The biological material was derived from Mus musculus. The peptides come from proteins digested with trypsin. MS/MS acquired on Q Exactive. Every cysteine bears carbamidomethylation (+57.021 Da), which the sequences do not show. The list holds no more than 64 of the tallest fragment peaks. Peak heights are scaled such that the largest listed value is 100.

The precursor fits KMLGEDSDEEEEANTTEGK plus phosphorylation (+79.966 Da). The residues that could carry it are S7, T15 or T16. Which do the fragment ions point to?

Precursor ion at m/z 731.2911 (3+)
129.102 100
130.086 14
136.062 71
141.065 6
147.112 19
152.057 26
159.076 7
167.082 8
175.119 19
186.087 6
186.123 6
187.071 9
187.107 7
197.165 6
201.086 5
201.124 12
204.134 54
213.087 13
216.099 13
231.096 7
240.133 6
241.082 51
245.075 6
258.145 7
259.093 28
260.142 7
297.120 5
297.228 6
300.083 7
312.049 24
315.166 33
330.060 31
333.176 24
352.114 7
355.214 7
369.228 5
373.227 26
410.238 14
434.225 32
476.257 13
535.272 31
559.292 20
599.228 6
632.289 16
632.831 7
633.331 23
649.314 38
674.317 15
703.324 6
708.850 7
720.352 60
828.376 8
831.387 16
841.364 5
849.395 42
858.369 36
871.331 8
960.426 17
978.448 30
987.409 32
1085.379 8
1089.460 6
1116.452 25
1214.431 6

Site: S7. Peptide: KMLGEDS[+79.9663]DEEEEANTTEGK. y6 at 649.314, y7 at 720.352 and y8 at 849.395 can be matched with the modification on S7, but not with it on T15. Localization to S7 is in line with y6 at 649.314, y7 at 720.352 and y8 at 849.395; localization to T16 is not.

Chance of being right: 0.99
Peak identities: 129.102 [y1-18], 130.086 [y1-17], 147.112 [y1], 159.076 [GE-28 internal], 186.087 [AN internal], 186.123 [y2-18], 187.071 [GE internal], 187.107 [y2-17], 201.086 [EA internal], 204.134 [y2], 213.087 [TE-18 internal], 216.099 [NT internal], 231.096 [TE internal], 241.082 [EE-18 internal], 245.075 [ED internal], 259.093 [EE internal], 260.142 [b2], 315.166 [y3-18], 333.176 [y3], 355.214 [b3-18], 373.227 [b3], 434.225 [y4], 535.272 [y5], 559.292 [b5], 632.289 [y6-17], 649.314 [y6], 674.317 [b6], 703.324 [y7-17], 720.352 [y7], 831.387 [y8-18], 849.395 [y8], 858.369 [b8-98], 960.426 [y9-18], 987.409 [b9-98], 1085.379 [b9], 1089.460 [y10-18], 1116.452 [b10-98], 1214.431 [b10]